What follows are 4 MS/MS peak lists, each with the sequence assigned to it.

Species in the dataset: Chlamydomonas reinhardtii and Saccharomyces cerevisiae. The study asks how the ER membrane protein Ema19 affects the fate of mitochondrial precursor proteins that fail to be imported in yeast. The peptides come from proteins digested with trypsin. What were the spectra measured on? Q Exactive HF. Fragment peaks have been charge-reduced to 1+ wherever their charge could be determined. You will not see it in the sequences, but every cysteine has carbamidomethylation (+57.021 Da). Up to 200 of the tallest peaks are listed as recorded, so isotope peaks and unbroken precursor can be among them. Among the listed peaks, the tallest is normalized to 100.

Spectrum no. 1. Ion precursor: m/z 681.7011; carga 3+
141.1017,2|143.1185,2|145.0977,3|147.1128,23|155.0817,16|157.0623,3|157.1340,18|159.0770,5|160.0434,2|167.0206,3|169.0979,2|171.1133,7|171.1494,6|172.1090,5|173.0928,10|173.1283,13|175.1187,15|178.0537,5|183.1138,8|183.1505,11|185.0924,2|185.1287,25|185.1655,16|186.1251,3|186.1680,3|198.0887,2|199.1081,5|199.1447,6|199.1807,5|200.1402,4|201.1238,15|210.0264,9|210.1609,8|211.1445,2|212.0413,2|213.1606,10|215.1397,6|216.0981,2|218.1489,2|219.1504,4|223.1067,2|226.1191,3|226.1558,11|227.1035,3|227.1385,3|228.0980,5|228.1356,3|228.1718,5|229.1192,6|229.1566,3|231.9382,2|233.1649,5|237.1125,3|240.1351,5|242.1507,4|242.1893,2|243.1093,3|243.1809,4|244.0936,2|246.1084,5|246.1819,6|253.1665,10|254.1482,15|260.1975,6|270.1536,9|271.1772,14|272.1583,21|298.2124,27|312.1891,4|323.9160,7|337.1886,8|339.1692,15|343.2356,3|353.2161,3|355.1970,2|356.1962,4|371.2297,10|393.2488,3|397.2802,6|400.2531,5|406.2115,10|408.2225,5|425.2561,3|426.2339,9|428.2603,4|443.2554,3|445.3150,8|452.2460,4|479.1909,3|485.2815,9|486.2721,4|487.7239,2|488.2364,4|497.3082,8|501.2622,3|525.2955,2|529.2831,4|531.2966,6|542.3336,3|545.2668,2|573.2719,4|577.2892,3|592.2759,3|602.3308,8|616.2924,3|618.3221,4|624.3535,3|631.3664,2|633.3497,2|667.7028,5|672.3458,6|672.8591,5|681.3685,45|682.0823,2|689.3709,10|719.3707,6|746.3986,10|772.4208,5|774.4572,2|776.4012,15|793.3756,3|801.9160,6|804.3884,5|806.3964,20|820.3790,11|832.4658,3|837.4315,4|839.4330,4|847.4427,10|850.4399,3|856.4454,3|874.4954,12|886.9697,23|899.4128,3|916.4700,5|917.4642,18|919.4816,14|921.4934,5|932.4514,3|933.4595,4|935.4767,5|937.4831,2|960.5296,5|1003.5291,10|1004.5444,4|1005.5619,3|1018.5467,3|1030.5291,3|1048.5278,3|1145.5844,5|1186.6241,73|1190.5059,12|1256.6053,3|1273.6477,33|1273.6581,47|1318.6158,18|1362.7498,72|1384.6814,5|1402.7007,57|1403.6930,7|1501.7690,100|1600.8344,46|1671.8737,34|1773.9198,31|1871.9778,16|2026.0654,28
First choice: [Carbamyl]-KVTAVVESPEGERIVCVK (prob. 90%)
Identified fragments: 147.1128 (y1); 172.1090 (b1); 228.1718 (y2-H2O); 229.1566 (y2-NH3); 243.1809 (a2); 246.1819 (y2); 253.1665 (b2-H2O); 254.1482 (b2-NH3); 271.1772 (b2); 272.1583 (internal VTA); 355.1970 (b3-NH3); 371.2297 (internal VTAV); 406.2115 (y3); 426.2339 (b4-NH3); 542.3336 (b5); 886.9697 (y16++); 960.5296 (y8); 1186.6241 (y10); 1273.6581 (y11); 1384.6814 (y12-H2O); 1402.7007 (y12); 1403.6930 (y12 13C); 1501.7690 (y13); 1600.8344 (y14); 1671.8737 (y15); 1871.9778 (y17)

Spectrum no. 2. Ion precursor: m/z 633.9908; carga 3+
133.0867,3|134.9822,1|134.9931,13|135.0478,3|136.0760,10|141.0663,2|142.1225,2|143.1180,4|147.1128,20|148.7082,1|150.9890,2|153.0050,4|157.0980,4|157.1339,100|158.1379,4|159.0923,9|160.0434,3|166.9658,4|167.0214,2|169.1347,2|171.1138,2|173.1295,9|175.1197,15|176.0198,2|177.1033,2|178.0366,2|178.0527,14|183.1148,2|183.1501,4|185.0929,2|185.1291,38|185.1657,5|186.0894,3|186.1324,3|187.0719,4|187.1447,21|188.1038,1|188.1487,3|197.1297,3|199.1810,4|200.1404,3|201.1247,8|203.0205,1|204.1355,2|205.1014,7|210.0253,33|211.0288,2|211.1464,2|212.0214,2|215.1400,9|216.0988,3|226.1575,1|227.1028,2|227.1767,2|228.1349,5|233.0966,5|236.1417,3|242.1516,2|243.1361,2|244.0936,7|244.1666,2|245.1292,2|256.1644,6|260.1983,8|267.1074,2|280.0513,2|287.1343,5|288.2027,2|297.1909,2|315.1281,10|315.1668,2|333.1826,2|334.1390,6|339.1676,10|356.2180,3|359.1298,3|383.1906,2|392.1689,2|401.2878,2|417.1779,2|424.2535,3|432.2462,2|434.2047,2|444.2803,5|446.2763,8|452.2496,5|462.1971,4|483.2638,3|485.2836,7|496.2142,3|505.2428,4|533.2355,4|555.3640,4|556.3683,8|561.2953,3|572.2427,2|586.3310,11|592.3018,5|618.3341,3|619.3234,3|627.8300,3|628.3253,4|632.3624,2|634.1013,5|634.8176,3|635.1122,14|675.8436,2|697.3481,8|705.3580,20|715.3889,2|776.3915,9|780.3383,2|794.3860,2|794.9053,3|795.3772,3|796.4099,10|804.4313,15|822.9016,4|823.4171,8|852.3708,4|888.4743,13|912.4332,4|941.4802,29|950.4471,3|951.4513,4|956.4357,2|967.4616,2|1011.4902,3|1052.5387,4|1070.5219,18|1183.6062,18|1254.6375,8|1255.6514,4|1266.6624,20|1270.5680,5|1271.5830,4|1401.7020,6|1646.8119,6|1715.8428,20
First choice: AIAGGEFALEHVSGDWLK (prob. 99%)
Identified fragments: 147.1128 (y1); 157.1339 (a2); 158.1379 (a2 13C); 159.0923 (imm(W)); 185.1291 (b2); 186.1324 (b2 13C); 187.0719 (internal GE); 242.1516 (internal IAG); 244.0936 (internal GGE); 256.1644 (b3); 260.1983 (y2); 267.1074 (internal EH); 315.1281 (internal AGGE); 334.1390 (internal GEF); 446.2763 (y3); 561.2953 (y4); 592.3018 (y10++); 618.3341 (y5); 619.3234 (y11-NH3++); 627.8300 (y11++); 628.3253 (prec-NH3+++); 705.3580 (y6); 794.3860 (y14++); 804.4313 (y7); 822.9016 (y15++); 941.4802 (y8); 1070.5219 (y9); 1183.6062 (y10); 1254.6375 (y11); 1255.6514 (y11 13C); 1401.7020 (y12); 1715.8428 (y16)

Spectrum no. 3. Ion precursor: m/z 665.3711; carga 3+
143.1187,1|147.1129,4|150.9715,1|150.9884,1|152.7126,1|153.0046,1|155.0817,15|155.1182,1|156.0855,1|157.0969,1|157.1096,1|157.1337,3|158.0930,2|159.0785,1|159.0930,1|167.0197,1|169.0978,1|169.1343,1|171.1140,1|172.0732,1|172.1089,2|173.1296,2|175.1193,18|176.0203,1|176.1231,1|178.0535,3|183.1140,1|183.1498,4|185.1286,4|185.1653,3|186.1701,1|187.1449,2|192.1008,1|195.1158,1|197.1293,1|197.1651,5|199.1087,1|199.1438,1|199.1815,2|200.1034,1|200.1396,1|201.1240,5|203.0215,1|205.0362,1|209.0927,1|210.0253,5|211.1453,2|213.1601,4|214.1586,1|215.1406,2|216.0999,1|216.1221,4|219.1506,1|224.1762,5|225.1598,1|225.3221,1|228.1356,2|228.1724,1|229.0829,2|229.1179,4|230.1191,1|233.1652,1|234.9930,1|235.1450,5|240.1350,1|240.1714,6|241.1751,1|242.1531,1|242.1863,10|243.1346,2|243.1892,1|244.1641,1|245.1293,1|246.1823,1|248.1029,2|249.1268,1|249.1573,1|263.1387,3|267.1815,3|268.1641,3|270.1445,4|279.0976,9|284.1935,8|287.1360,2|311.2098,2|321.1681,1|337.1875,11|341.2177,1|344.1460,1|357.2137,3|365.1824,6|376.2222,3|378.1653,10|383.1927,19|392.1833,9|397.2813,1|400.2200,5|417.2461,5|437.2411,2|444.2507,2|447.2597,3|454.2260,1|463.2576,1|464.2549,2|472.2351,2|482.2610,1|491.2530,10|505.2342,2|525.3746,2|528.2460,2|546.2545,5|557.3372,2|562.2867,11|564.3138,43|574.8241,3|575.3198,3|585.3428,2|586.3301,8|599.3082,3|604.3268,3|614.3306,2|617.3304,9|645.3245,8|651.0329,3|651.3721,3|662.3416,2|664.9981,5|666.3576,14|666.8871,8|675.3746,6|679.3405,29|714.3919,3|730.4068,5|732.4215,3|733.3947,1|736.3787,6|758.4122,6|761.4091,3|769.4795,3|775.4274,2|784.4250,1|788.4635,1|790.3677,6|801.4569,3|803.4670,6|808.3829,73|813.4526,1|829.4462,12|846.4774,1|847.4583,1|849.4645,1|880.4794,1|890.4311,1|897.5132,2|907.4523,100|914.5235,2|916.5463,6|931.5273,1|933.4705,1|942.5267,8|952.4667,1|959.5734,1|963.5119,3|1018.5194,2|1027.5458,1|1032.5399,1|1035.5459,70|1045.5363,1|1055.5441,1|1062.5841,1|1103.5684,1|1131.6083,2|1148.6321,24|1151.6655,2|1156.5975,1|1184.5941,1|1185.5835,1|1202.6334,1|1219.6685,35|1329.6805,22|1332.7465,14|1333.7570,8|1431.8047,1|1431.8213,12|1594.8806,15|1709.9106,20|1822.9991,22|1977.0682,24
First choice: [Carbamyl]-KLDYVLALKVEDFLER (prob. 90%)
Identified fragments: 157.1096 (y1-H2O); 157.1337 (internal LA-CO); 158.0930 (y1-NH3); 172.1089 (b1); 175.1193 (y1); 176.1231 (y1 13C); 185.1286 (internal LA); 185.1653 (internal VL-CO); 186.1701 (internal VL-CO 13C); 192.1008 (b3-NH3++); 201.1240 (internal LD-CO); 213.1601 (internal VL); 215.1406 (internal LE-CO); 228.1724 (internal KV); 229.1179 (internal LD); 230.1191 (internal LD 13C); 235.1450 (internal YV-CO); 242.1863 (internal LK); 243.1346 (internal LE); 243.1892 (internal LK 13C); 263.1387 (internal YV); 267.1815 (b2-H2O); 268.1641 (b2-NH3); 279.0976 (internal DY); 287.1360 (y2-NH3); 344.1460 (internal VED); 357.2137 (internal KVE); 376.2222 (internal YVL); 378.1653 (internal DYV); 383.1927 (b3-NH3); 392.1833 (internal LDY); 397.2813 (internal VLAL); 400.2200 (b3); 417.2461 (y3); 447.2597 (internal YVLA); 454.2260 (y7++); 491.2530 (internal LDYV); 546.2545 (b4-NH3); 564.3138 (y4); 574.8241 (y9++); 645.3245 (b5-NH3); 679.3405 (y5); 758.4122 (b6-NH3); 775.4274 (b6); 790.3677 (y6-H2O); 808.3829 (y6); 829.4462 (b7-NH3); 846.4774 (b7); 890.4311 (y7-NH3); 907.4523 (y7); 942.5267 (b8-NH3); 1018.5194 (y8-NH3); 1035.5459 (y8); 1131.6083 (y9-NH3); 1148.6321 (y9); 1202.6334 (y10-NH3); 1219.6685 (y10); 1332.7465 (y11); 1333.7570 (y11 13C); 1431.8213 (y12); 1594.8806 (y13); 1709.9106 (y14); 1822.9991 (y15)

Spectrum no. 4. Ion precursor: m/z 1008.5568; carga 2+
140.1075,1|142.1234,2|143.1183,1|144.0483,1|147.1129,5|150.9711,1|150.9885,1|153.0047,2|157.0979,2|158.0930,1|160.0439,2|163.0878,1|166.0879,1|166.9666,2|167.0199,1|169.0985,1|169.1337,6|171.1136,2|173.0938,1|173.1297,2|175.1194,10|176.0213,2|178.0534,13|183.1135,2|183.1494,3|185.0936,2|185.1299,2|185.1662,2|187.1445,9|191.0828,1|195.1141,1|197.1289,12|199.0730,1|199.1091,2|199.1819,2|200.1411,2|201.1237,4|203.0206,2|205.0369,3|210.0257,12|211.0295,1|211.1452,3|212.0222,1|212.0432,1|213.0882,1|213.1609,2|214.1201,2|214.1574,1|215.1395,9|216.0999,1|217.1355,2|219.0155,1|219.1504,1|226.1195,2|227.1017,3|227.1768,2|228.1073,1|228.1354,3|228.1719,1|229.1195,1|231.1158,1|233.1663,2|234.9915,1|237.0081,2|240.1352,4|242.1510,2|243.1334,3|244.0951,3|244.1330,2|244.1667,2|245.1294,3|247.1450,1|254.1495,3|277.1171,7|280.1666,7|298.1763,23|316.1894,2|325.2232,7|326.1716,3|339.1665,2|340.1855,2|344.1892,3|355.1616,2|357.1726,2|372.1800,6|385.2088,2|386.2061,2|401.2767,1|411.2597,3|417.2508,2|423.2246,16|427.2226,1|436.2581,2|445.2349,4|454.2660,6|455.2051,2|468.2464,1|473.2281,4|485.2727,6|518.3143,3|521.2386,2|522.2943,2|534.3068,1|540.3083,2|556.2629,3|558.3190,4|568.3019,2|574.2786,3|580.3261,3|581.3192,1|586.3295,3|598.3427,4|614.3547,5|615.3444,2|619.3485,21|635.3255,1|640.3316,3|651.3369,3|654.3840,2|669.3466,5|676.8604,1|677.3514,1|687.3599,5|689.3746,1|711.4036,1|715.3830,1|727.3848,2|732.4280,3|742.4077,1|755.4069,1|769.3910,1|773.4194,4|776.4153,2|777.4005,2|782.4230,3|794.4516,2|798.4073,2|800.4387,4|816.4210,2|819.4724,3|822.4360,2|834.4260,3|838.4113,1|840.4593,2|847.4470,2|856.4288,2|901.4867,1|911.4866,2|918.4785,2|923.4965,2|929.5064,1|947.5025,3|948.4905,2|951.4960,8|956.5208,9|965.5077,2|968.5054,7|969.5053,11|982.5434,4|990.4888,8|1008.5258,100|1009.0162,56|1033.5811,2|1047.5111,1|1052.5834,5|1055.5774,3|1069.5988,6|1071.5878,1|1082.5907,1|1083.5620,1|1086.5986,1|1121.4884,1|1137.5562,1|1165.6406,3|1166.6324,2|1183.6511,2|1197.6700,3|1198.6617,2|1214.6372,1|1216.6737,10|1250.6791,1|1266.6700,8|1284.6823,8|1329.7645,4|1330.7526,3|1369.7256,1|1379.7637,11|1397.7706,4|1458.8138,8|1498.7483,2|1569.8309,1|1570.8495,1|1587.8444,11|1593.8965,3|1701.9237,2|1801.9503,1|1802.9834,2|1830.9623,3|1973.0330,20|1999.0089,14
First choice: ITTIEEIFLHSLPVKEF (prob. 99%)
Identified fragments: 166.0879 (y1); 173.1297 (internal SL-CO); 183.1135 (internal SL-H2O); 183.1494 (internal LP-CO); 187.1445 (a2); 197.1289 (b2-H2O); 201.1237 (internal SL); 211.1452 (internal LP); 215.1395 (b2); 228.1719 (internal VK); 243.1334 (internal IE); 277.1171 (y2-H2O); 298.1763 (b3-H2O); 316.1894 (b3); 325.2232 (internal PVK); 372.1800 (internal IEE); 411.2597 (b4-H2O); 423.2246 (y3); 454.2660 (internal PVKE); 473.2281 (internal TIEE); 522.2943 (y4); 540.3083 (b5-H2O); 558.3190 (b5); 619.3485 (y5); 669.3466 (b6-H2O); 687.3599 (b6); 732.4280 (y6); 782.4230 (b7-H2O); 800.4387 (b7); 819.4724 (y7); 901.4867 (y15++); 929.5064 (b8-H2O); 947.5025 (b8); 956.5208 (y8); 1052.5834 (y9-NH3); 1069.5988 (y9); 1197.6700 (b10); 1216.6737 (y10); 1266.6700 (b11-H2O); 1284.6823 (b11); 1329.7645 (y11); 1379.7637 (b12-H2O); 1397.7706 (b12); 1458.8138 (y12); 1569.8309 (y13-H2O); 1570.8495 (y13-NH3); 1587.8444 (y13); 1593.8965 (b14); 1801.9503 (y15)